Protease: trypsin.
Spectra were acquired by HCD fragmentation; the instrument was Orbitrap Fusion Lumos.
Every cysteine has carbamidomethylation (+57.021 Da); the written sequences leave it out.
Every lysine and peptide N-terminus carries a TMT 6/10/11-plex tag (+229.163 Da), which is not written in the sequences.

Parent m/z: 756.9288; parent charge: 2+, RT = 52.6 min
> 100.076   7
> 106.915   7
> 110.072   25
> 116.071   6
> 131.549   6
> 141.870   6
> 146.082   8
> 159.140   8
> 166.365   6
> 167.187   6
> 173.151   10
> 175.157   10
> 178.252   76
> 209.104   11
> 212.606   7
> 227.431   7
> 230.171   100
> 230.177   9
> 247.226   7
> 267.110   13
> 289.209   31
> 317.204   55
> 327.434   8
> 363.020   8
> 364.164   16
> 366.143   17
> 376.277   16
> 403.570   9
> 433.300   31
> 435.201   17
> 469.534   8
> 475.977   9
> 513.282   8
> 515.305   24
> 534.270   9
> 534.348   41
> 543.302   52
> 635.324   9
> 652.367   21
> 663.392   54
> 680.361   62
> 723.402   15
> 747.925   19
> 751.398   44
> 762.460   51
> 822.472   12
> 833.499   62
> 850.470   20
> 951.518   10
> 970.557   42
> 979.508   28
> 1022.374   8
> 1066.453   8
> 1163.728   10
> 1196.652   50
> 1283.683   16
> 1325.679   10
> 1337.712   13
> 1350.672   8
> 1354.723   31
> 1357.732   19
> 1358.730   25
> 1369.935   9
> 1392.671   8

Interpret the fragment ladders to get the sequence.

The precursor has m/z 756.9288 and charge 2+, which gives a neutral mass of 1511.843 Da.

The y series goes from the C-terminus, and its starting value is water plus a proton (19.018):
y1 376.277: +357.259 = K(+229.16)
y2 433.300: +57.023 = G
y3 534.348: +101.048 = T
y4 663.392: +129.044 = E
y5 762.460: +99.068 = V
y6 833.499: +71.039 = A
y7 970.557: +137.058 = H
y9 1196.652: +226.095 = maybe E + P; order not shown
Remaining mass between the last y ion and MH+: 316.20 = S with the terminal +229.16

b ions read from the N-terminal end; the starting point is a proton (1.007):
b1 317.204: +316.197 = S with the terminal +229.16
b3 543.302: +226.098 = maybe E + P; order not shown
b4 680.361: +137.059 = H
b5 751.398: +71.037 = A
b6 850.470: +99.072 = V
b7 979.508: +129.038 = E
What is left from the last b ion to MH+ less water: 515.33 = an open gap

That gives S[226.098]HAVETGK; these steps do not settle the rest.

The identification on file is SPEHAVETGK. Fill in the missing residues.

Gap 226.098 -> PE (226.095)
Calculated mass 1511.835 Da; observed 1511.843 Da.

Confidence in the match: 0.99
Annotation:
y1: 376.277
y2: 433.300
y3: 534.348
y4: 663.392
y5: 762.460
y6: 833.499
y7: 970.557
y9: 1196.652
b1: 317.204
b3: 543.302
b4: 680.361
b5: 751.398
b6: 850.470
b7: 979.508
a1: 289.209
a3: 515.305
a4: 652.367
a5: 723.402
a6: 822.472
a7: 951.518
p-H2O++: 747.925
int HA: 209.104
int EH: 267.110
int PEH: 364.164
int PEHA: 435.201
int PEHAV: 534.270
imm H: 110.072
whole tag: 230.171